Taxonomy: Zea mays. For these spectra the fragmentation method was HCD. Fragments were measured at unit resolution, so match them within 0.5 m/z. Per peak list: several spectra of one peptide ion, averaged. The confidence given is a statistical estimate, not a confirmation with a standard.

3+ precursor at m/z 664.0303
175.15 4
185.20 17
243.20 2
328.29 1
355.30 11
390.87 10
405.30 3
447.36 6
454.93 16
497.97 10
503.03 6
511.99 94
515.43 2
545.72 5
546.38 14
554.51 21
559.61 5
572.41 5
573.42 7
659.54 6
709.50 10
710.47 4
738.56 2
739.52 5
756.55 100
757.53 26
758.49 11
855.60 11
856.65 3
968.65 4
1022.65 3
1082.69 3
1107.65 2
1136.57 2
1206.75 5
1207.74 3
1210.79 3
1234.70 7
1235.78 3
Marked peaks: 756.55 y7, 511.99 b10²⁺, 757.53 y7 M+1, 554.51 b5-H2O, 185.20 b3-H2O²⁺, 454.93 b9²⁺, 546.38 y5, 855.60 y8, 355.30 b6²⁺, 709.50 b6, 390.87 b7²⁺, 1234.70 b12, 659.54 y6, 447.36 y4, 503.03 b10-H2O²⁺, 572.41 b5, 739.52 y7-NH3, 559.61 b11-H2O²⁺, 175.15 y1, 710.47 b6 M+1, 968.65 y9, 1022.65 b10, 1210.79 y12, 856.65 y8 M+1, 1082.69 y10, 1235.78 b12 M+1, 515.43 b4
Candidate: RVMQGHAGANLVPLVASNR (very strong, 99%)
PTMs: none
Share of listed intensity explained: 88%
Residues the ladder does not order: R1-Q4, G8-A9, A16-N18